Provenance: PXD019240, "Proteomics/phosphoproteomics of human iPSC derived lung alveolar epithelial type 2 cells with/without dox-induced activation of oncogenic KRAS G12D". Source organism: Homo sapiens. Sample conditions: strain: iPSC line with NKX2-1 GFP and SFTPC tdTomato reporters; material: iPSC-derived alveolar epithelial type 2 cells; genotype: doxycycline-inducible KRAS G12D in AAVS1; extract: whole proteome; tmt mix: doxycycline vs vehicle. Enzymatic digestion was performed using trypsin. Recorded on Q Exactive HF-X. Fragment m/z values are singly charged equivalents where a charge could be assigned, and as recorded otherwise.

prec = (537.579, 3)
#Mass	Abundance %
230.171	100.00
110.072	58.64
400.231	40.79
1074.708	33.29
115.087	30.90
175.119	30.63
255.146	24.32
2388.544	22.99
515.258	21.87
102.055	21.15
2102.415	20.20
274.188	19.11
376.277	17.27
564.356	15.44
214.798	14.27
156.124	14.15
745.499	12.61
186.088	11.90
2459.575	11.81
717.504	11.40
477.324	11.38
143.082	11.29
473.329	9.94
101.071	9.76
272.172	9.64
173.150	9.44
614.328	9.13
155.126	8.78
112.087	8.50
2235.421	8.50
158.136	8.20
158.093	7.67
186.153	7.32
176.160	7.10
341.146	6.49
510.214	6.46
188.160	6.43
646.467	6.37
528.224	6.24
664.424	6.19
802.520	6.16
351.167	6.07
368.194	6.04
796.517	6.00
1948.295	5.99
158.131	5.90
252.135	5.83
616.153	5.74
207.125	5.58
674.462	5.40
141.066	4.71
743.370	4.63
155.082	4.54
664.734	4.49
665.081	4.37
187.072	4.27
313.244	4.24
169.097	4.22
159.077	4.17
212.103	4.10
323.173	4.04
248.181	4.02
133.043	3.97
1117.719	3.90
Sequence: QPAAC[+57.0215]PGGEEVDGAPR, 99%
Theoretical neutral mass: 1609.7155 Da
Share of listed intensity explained: 28%
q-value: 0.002
Protein match: General transcription factor 3C polypeptide 2 (GTF3C2, Q8WUA4)
Order not fixed by the main ion series: Q1-A4, P6-E9, G13-A14
Identified fragments: 175.119 [y1 +R], 272.172 [y2 +P], 400.231 [y4 +GA], 515.258 [y5 +D], 614.328 [y6 +V], 743.370 [y7 +E], 368.194 [b4], 528.224 [b5 +C[+57.0215]], 158.093 [y1-NH3], 255.146 [y2-NH3], 351.167 [b4-NH3], 510.214 [b5-H2O], 101.071 [a1], 212.103 [internal PGG], 341.146 [internal PGGE], 102.055 [imm. E], 112.087 [imm. R-NH3], 133.043 [imm. C(cam)]